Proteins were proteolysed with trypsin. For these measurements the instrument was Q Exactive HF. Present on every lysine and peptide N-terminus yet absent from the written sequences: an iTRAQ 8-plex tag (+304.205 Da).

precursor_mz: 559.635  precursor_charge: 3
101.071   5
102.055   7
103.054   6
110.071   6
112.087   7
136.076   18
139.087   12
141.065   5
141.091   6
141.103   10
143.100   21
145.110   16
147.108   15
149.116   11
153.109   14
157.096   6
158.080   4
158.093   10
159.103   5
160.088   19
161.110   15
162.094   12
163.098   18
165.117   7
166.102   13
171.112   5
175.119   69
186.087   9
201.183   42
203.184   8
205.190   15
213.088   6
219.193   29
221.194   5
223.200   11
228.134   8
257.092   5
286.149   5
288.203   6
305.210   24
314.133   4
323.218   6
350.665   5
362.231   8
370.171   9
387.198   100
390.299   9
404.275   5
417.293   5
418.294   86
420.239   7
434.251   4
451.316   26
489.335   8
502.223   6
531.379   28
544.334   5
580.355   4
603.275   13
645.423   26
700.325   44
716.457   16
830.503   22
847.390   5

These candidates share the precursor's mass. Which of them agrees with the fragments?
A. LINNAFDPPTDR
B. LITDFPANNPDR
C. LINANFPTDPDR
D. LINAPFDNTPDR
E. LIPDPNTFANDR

C fits best. Match counts for b and y ions: 8 for A, 4 for B, 12 for C, 6 for D and 3 for E.

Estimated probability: 99%
Labelled peaks:
175.119: y1
387.198: y3
502.223: y4
603.275: y5
700.325: y6
350.665: y6++
847.390: y7
418.294: b1
531.379: b2
645.423: b3
716.457: b4
830.503: b5
158.093: y1-NH3
370.171: y3-NH3
390.299: a1
186.087: int. NA
213.088: int. DP
228.134: int. IN
314.133: int. PTD
112.087: R-NH3 immonium
305.210: tag ion